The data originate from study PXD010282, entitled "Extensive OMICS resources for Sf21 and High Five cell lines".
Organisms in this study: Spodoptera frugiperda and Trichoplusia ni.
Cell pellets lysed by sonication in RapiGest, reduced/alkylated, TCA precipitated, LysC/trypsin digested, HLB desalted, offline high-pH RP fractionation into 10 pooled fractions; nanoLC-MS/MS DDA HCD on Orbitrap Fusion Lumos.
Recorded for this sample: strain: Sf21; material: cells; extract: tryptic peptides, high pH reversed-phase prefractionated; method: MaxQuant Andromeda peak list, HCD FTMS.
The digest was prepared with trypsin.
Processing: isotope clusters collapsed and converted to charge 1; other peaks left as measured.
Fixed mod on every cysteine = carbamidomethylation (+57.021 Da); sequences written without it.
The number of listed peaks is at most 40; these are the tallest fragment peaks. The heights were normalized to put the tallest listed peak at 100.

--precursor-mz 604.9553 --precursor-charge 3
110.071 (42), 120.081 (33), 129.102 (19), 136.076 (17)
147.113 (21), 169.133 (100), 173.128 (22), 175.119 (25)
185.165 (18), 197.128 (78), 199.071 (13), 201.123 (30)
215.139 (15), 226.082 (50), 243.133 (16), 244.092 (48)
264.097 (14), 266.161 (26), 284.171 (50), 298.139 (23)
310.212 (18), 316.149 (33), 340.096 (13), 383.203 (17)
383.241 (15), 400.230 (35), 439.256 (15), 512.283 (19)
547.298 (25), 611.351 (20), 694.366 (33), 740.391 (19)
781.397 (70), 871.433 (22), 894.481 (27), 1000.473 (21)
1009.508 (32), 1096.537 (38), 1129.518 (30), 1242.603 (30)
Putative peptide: ENMPVIEEMEVEVHK
Est. probability: 99%
Mods: none
Chemical formula: C77H125N19O27S2
Theoretical neutral mass: 1811.8434 Da
Precursor error: +0.4 ppm
Backbone bonds with an ion: 11 of 14
From protein: polyribonucleotide nucleotidyltransferase (LOC118275858, A0A9R0DPT2)
Protein's organism: Spodoptera frugiperda
Neutral mass: 1811.844 Da
Peaks accounted for:
Imm-H: 110.071
y1-H2O: 129.102
y1: 147.113
b2-H2O: 226.082
b2: 244.092
y2-H2O: 266.161
y2: 284.171
int(PVI): 310.212
y3: 383.241
int(PVIE): 439.256
y4: 512.283
y5: 611.351
y6: 740.391
y7: 871.433
y8: 1000.473
y9: 1129.518
y10: 1242.603